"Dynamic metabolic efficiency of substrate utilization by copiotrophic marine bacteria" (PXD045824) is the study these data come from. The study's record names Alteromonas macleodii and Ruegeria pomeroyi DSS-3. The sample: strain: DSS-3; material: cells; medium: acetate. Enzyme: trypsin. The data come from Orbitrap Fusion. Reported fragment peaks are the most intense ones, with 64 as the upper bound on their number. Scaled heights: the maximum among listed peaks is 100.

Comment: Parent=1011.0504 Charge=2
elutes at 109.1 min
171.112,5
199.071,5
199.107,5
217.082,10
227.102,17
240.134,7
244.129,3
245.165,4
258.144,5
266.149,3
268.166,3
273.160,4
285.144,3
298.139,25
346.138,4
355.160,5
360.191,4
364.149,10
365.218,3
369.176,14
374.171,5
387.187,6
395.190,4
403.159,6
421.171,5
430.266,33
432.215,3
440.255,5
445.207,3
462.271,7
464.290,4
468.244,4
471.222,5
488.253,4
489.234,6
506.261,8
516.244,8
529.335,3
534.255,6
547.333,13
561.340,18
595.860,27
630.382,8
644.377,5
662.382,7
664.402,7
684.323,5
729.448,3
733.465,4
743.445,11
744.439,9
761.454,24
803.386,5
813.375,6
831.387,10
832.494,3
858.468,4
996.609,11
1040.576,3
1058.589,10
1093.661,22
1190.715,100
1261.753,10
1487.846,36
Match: GLSEFPEAPPPGLVTVPSVK 99%
Mods: none
Molecular formula: C94H149N21O28
Cleavages seen: 12 of 19
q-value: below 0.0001
Protein match: Helicase, putative (SPO1417, Q5LTJ7)
Observed mass: 2020.086 Da
Peaks accounted for: 171.11 -> b2, 199.07 -> int(SE-H2O), 199.11 -> int(PE-CO), 217.08 -> int(SE), 227.10 -> int(PE), 240.13 -> b3-H2O, 258.14 -> b3, 266.15 -> int(APP), 268.17 -> int(PGL), 298.14 -> int(PEA), 346.14 -> int(SEF-H2O), 364.15 -> int(SEF), 365.22 -> int(PPGL), 369.18 -> b4-H2O, 374.17 -> int(EFP), 387.19 -> b4, 395.19 -> int(PEAP), 430.27 -> y4, 445.21 -> int(FPEA), 462.27 -> int(PPPGL), 464.29 -> int(PPGLV), 506.26 -> a5, 516.24 -> b5-H2O, 529.34 -> y5, 534.26 -> b5, 547.33 -> y11 2+, 561.34 -> int(PPPGLV), 595.86 -> y12 2+, 630.38 -> y6, 729.45 -> y7, 813.38 -> b8-H2O, 831.39 -> b8, 996.61 -> y10, 1093.66 -> y11, 1190.72 -> y12, 1261.75 -> y13, 1487.85 -> y15